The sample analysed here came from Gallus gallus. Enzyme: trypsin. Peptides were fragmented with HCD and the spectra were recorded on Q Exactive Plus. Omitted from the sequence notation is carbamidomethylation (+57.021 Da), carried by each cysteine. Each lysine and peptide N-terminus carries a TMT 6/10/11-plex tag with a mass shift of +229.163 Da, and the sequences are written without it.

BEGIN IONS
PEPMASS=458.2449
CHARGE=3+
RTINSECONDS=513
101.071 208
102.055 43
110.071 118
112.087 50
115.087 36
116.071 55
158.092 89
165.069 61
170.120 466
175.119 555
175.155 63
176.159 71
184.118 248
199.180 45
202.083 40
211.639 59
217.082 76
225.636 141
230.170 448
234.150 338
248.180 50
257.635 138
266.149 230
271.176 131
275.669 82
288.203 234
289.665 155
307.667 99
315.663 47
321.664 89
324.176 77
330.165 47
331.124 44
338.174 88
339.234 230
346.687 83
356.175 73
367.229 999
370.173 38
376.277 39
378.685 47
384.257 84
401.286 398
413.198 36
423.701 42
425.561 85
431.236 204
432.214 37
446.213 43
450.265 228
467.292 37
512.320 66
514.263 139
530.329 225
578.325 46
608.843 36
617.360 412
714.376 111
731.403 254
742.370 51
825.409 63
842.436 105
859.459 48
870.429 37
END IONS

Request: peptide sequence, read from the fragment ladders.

The precursor at m/z 458.2449, charge 3+, has a neutral mass of 1371.713 Da.

y series read C-terminus first; origin at water plus a proton (19.018):
y1 175.119: +156.101 = R
y2 288.203: +113.084 = L/I
y3 401.286: +113.083 = L/I
y4 530.329: +129.043 = E
y5 617.360: +87.031 = S
y6 731.403: +114.043 = N
y7 859.459: +128.056 = Q
What is left from the last y ion to MH+: 513.26 = perhaps H + M(+15.99), after taking off the terminal +229.16 (order unknown)

b series, N-terminal residue first, counted from a proton (1.007):
b1 367.229: +366.222 = H with the terminal +229.16
b2 514.263: +147.034 = M(+15.99)

matched_peptide = HM(ox)QNSEIIR; calculated_mass = 1371.713 Da. Note that the steps do not separate L from I.

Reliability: 0.99
Fragment assignments: 175.119 (y(1)), 288.203 (y(2)), 401.286 (y(3)), 530.329 (y(4)), 617.360 (y(5)), 731.403 (y(6)), 859.459 (y(7)), 367.229 (b(1)), 184.118 (b(1)++), 514.263 (b(2)), 257.635 (b(2)++), 321.664 (b(3)++), 378.685 (b(4)++), 158.092 (y(1)-NH3), 271.176 (y(2)-NH3), 384.257 (y(3)-NH3), 512.320 (y(4)-H2O), 714.376 (y(6)-NH3), 842.436 (y(7)-NH3), 450.265 (b(2)-CH4SO), 578.325 (b(3)-CH4SO), 370.173 (b(4)-NH3++), 413.198 (b(5)-H2O++), 339.234 (a(1)), 202.083 (internal-NS), 217.082 (internal-SE), 330.165 (internal-SEI), 331.124 (internal-NSE), 101.071 (immonium Q), 102.055 (immonium E), 110.071 (immonium H), 112.087 (immonium R-NH3), 230.170 (tag ion)